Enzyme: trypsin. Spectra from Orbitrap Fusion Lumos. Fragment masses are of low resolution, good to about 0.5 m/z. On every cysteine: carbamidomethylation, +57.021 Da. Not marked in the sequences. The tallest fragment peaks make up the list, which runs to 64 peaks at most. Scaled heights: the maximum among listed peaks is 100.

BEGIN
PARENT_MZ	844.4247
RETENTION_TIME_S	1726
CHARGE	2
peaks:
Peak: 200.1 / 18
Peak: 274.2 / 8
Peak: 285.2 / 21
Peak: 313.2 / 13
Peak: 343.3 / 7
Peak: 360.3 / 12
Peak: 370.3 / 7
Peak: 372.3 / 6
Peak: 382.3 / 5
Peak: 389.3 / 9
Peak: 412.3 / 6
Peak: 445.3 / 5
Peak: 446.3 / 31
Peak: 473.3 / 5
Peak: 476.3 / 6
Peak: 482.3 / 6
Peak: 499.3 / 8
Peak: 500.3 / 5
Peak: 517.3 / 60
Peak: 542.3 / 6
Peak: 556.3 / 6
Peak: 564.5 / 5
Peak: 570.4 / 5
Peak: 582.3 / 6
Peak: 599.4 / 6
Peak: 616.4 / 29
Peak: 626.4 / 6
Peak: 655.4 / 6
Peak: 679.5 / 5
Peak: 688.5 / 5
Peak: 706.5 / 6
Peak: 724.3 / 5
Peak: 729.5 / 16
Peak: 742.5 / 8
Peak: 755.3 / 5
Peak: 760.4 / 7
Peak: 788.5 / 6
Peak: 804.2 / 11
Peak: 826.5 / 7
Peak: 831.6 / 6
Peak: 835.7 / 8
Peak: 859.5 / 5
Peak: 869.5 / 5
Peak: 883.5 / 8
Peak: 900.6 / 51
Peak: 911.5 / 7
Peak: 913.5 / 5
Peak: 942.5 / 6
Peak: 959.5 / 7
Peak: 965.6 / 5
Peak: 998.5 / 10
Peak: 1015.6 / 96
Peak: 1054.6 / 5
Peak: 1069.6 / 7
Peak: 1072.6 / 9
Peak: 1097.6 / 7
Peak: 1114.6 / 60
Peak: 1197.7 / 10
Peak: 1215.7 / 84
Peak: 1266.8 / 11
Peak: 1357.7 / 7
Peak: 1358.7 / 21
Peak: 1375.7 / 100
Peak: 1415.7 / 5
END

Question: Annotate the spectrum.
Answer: y13 (1375.7), y10 (1015.6), y12 (1215.7), y11 (1114.6), y5 (517.3), y9 (900.6), y4 (446.3), y6 (616.4), y13-NH3 (1358.7), a4 (285.2), b3 (200.1), y7 (729.5), b4 (313.2), y10-NH3 (998.5), y12-H2O (1197.7), y3 (389.3), b11 (1072.6), y9-NH3 (883.5), prec-H2O 2+ (835.7), y11-NH3 (1097.6), y8-NH3 (826.5), b10 (959.5), a8 (760.4), y13-H2O (1357.7), b7-H2O (655.4), b10-NH3 (942.5), b6-H2O (556.3), b8 (788.5), y3-NH3 (372.3), y13 2+ (688.5), b5 (473.3), a5 (445.3), b11-H2O (1054.6)

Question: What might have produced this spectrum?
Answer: AGAICTVDGNLVAGNQK
P(correct): 99%
Close rivals: n/a

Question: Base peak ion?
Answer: The signal at m/z 1375.7 is annotated y13: the last 13 residues (CTVDGNLVAGNQK), charge 1+.

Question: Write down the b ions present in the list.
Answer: b3, b4, b5, b8, b10 and b11.